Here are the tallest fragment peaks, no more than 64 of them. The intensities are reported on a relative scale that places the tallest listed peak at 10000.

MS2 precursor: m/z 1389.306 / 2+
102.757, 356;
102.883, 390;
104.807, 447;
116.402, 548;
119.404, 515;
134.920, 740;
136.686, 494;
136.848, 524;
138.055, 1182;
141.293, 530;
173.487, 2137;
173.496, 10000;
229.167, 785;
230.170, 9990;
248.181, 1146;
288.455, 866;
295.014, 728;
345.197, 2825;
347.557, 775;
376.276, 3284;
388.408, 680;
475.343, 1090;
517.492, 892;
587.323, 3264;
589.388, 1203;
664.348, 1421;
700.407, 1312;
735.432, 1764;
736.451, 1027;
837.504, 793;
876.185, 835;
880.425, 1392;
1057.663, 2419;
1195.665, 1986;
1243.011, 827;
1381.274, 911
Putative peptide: [TMT6plex]-DIEIK[TMT6plex]PSVELPFNTFNVK[TMT6plex]
Estimated probability: 99%
Alternative assignments: nothing close
Mods: a TMT 6/10/11-plex tag on the N-terminus, a TMT 6/10/11-plex tag on K5 and a TMT 6/10/11-plex tag on K18
Formula: C121[13C]12H212N25[15N]3O35
Matched intensity: 52%
Bonds covered: 11 of 17
Assignments: tag ion = 230.170, b1 = 345.197, y1 = 376.276, y2 = 475.343, b3 = 587.323, y3 = 589.388, b4 = 700.407, b9++ = 735.432, y4 = 736.451, y5 = 837.504, b5 = 1057.663, y8 = 1195.665

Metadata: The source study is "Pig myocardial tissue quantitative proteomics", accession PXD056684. The sample comes from Sus scrofa domesticus. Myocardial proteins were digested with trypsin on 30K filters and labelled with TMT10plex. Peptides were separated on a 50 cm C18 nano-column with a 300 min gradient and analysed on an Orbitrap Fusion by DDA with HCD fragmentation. Experimental condition: strain: Large White; material: myocardial tissue. The enzyme used for digestion was trypsin. Tandem mass spectra were obtained on Orbitrap Fusion by means of HCD fragmentation.